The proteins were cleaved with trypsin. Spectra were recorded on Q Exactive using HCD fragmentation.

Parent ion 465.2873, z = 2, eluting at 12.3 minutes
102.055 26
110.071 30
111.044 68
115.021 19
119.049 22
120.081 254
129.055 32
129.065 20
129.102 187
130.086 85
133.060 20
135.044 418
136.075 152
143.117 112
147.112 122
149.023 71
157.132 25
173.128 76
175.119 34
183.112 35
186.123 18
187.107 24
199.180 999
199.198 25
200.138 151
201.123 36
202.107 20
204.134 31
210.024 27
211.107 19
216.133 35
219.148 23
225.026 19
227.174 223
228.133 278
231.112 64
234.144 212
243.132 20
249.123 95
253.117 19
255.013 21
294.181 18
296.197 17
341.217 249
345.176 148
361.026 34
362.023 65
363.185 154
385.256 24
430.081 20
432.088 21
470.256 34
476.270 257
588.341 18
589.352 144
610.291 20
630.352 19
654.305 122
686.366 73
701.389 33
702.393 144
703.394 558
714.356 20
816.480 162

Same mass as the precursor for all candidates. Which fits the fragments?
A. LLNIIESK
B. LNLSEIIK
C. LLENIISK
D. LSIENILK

Choice A (LLNIIESK).

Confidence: very strong, 99%
Annotation:
147.11 y1 +K
234.14 y2 +S
363.19 y3 +E
476.27 y4 +I
589.35 y5 +I
703.39 y6 +N
816.48 y7 +L
227.17 b2 +LL
341.22 b3 +N
129.10 y1-H2O
130.09 y1-NH3
216.13 y2-H2O
345.18 y3-H2O
686.37 y6-NH3
199.18 a2
200.14 int. LN-CO
228.13 int. LN
243.13 int. IE
470.26 int. NIIE
102.06 immonium E